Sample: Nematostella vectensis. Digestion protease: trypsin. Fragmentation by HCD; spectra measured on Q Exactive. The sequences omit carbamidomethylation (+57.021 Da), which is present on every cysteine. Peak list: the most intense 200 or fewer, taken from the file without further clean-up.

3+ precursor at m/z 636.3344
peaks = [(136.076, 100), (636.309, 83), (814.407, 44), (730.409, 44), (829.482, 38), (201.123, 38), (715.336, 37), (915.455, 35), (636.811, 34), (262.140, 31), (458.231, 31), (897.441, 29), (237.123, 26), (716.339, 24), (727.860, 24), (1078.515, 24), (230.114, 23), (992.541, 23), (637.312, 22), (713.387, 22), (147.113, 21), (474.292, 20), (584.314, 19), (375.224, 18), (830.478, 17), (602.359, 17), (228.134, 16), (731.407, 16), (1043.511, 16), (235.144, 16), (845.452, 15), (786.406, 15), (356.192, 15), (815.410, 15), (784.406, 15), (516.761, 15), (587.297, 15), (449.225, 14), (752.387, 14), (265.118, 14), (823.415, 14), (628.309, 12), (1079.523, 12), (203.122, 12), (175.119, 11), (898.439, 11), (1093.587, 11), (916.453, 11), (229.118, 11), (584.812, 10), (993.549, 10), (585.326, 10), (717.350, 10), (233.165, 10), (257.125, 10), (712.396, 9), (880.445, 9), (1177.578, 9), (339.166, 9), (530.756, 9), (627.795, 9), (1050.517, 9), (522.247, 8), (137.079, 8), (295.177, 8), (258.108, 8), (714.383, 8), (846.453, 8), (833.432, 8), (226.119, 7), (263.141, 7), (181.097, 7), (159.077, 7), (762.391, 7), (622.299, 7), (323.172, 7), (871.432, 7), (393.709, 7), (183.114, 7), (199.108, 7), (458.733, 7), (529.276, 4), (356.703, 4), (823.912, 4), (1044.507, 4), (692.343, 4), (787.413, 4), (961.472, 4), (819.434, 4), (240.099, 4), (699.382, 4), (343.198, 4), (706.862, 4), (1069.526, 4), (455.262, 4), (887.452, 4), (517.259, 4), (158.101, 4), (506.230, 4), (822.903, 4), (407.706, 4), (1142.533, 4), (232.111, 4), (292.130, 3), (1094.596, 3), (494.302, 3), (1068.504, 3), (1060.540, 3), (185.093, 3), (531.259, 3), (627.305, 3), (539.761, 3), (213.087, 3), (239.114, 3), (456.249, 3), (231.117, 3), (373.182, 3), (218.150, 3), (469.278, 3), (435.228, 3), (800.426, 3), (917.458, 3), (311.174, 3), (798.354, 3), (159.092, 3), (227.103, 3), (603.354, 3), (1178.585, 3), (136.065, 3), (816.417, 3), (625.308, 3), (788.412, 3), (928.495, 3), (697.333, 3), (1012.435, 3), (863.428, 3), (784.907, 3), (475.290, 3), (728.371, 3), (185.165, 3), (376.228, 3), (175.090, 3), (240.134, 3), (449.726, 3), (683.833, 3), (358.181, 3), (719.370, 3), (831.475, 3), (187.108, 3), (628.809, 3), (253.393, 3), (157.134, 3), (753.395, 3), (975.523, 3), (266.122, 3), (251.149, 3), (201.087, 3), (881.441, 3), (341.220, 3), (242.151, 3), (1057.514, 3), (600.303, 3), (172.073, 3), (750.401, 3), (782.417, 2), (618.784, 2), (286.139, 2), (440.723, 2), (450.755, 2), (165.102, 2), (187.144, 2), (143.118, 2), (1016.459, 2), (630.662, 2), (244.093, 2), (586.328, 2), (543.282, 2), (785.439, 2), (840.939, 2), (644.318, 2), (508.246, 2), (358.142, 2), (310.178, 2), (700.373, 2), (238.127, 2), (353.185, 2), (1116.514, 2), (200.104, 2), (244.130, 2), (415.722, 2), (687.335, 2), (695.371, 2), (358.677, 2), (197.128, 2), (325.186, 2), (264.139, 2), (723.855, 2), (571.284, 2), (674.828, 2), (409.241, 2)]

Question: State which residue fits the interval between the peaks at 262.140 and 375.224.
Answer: Between the peaks lies a gap of 113.084, matching leucine or isoleucine (L/I), for which the residue mass is 113.084.

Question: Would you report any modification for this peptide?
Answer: No, none to report.

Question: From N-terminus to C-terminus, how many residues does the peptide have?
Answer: Number of residues: 17.

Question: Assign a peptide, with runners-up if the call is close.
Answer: DTRPTSGVTYVQQVIDK
Conf.: near certain, 99%

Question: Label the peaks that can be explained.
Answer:
136.076  imm. Y
137.079  imm. Y isotope
147.113  y1
181.097  int. PT-H2O
183.114  int. VT-H2O
199.108  int. PT
201.123  int. VT
228.134  int. VQ
229.118  int. ID
235.144  int. YV-CO
237.123  int. TY-CO
238.127  int. TY-CO isotope
244.130  y2-H2O
257.125  int. QQ
262.140  y2
263.141  int. YV
265.118  int. TY
266.122  int. TY isotope
286.139  int. PTS
341.220  int. QVI
356.192  int. VQQ
356.703  y6-H2O²⁺
373.182  b3
375.224  y3
376.228  y3 isotope
407.706  b8²⁺
449.225  b9-H2O²⁺
449.726  b9-H2O²⁺ isotope
455.262  int. VQQV
456.249  int. QVID
458.231  b9²⁺
458.733  b9²⁺ isotope
469.278  int. QQVI
474.292  y4
530.756  b10-H2O²⁺
531.259  b10-H2O²⁺ isotope
539.761  b10²⁺
571.284  b5
585.326  y5-NH3
586.328  y5-NH3 isotope
630.662  prec-NH3³⁺
644.318  b12-H2O²⁺
697.333  b7-H2O
712.396  y6-H2O
713.387  y6-NH3
715.336  b7
716.339  b7 isotope
730.409  y6
731.407  y6 isotope
786.406  a8
787.413  a8 isotope
788.412  a8 2nd isotope
814.407  b8
815.410  b8 isotope
816.417  b8 2nd isotope
829.482  y7
887.452  a9
897.441  b9-H2O
898.439  b9-H2O isotope
915.455  b9
916.453  b9 isotope
917.458  b9 2nd isotope
975.523  y8-NH3
992.541  y8
993.549  y8 isotope
1050.517  a10
1078.515  b10
1079.523  b10 isotope
1093.587  y9
1094.596  y9 isotope
1177.578  b11
1178.585  b11 isotope